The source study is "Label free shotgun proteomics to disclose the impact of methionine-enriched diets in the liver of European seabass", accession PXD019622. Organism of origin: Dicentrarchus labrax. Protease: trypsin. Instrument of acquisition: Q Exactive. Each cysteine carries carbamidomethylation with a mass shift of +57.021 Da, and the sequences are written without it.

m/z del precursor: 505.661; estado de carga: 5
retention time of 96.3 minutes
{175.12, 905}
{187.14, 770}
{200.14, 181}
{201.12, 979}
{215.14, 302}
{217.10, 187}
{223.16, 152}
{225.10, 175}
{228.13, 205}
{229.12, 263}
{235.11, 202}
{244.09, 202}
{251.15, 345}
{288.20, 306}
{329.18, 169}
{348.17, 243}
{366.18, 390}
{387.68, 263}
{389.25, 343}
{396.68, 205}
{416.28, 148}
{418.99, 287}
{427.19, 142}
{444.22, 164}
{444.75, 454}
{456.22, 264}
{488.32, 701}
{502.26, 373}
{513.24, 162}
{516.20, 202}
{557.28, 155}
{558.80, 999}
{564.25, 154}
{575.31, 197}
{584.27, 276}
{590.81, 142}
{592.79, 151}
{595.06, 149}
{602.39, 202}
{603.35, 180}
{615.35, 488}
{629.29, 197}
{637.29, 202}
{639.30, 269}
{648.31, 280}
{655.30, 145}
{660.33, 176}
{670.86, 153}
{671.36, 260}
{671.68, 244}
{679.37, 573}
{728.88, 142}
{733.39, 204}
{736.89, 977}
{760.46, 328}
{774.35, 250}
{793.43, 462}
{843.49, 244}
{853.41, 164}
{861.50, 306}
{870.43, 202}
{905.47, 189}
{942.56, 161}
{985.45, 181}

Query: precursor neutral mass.
2523.269 Da = 5 × (m/z − 1.00728).

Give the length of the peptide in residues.
Its length is 21 residues.

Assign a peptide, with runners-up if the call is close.
FDLHTTSHIDQLLDREDVTLR (99%)

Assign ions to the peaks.
175.12 is y1; 187.14 is int(TL-CO); 201.12 is int(VT); 215.14 is int(TL); 223.16 is int(LH-CO); 225.10 is int(SH); 229.12 is int(DL); 235.11 is a2; 244.09 is int(DQ); 251.15 is int(LH); 288.20 is y2; 366.18 is int(DLH); 389.25 is y3; 427.19 is int(HTTS); 444.75 is y7++; 488.32 is y4; 502.26 is y8++; 513.24 is b4; 516.20 is int(DRED); 558.80 is y9++; 584.27 is b10++; 603.35 is y5; 615.35 is y10++; 639.30 is b11-H2O++; 648.31 is b11++; 670.86 is y11-NH3++; 679.37 is y11++; 736.89 is y12++; 793.43 is y13++; 905.47 is y15++

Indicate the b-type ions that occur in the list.
b4, b10 and b11.

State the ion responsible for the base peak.
m/z 558.80 = y9++; the last 9 residues (LDREDVTLR), charge 2+.

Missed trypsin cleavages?
It contains 1, located after R15.

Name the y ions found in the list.
y1, y2, y3, y4, y5, y7, y8, y9, y10, y11, y12, y13 and y15.